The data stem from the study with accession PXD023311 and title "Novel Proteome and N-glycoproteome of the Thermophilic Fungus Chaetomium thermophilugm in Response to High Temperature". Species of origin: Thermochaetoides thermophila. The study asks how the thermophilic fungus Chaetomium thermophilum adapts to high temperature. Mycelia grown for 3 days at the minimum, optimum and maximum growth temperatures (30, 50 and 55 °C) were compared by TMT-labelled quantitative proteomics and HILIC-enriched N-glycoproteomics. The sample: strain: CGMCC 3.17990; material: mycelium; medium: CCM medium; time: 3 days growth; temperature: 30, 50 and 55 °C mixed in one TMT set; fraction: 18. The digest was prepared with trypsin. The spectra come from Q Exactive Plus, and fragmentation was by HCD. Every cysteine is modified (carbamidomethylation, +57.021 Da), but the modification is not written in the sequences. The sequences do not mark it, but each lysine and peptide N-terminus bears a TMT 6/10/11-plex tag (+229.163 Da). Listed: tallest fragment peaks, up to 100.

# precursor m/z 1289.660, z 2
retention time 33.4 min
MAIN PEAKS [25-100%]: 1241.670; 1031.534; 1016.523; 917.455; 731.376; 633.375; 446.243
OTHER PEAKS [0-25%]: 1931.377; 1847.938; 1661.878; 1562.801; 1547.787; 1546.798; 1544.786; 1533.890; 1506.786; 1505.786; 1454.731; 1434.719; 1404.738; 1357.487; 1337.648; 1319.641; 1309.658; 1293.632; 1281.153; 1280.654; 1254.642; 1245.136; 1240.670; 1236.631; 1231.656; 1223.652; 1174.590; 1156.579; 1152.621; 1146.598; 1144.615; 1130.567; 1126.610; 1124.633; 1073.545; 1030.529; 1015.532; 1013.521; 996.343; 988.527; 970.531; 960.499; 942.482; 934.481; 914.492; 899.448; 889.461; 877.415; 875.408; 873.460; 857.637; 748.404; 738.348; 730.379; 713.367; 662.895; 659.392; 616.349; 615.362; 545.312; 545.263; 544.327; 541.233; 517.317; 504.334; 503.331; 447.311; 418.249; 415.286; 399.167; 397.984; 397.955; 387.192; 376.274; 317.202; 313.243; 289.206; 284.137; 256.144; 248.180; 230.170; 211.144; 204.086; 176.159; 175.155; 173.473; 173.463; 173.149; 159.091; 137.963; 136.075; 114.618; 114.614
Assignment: SEVADWVGTYPLPWDEGKA (99%)
Share of listed intensity explained: 87%
Bond coverage: 18 of 18
Species: Chaetomium thermophilum
Neutral mass: 2577.305 Da
Peaks accounted for: y2 447.31 | y3 504.33 | y4 633.38 | y5 748.40 | y6 934.48 | y7 1031.53 | y8 1144.62 | y9 1241.67 | y10 1404.74 | y11 1505.79 | y12 1562.80 | y13 1661.88 | y14 1847.94 | b1 317.20 | b2 446.24 | b3 545.31 | b4 616.35 | b5 731.38 | b6 917.46 | b7 1016.52 | b8 1073.55 | b9 1174.59 | b10 1337.65 | b11 1434.72 | b12 1547.79 | b18(2+) 1245.14 | y4-H2O 615.36 | y7-H2O 1013.52 | y8-H2O 1126.61 | y9-H2O 1223.65 | y12-H2O 1544.79 | b5-H2O 713.37 | b6-H2O 899.45 | b9-H2O 1156.58 | b10-H2O 1319.64 | b18-NH3(2+) 1236.63 | a1 289.21 | a2 418.25 | a3 517.32 | a6 889.46 | a7 988.53 | a9 1146.60 | a10 1309.66 | precursor-H2O(2+) 1280.65 | precursor-NH3(2+) 1281.15 | int PL 211.14 | int PW-CO 256.14 | int PW 284.14 | int PWD 399.17 | int GK 415.29 | int EGK 544.33 | int PLPWDE 738.35 | int PWDEGK 942.48 | immonium Y 136.08 | immonium W 159.09 | whole tag 230.17 | y11 13C 1506.79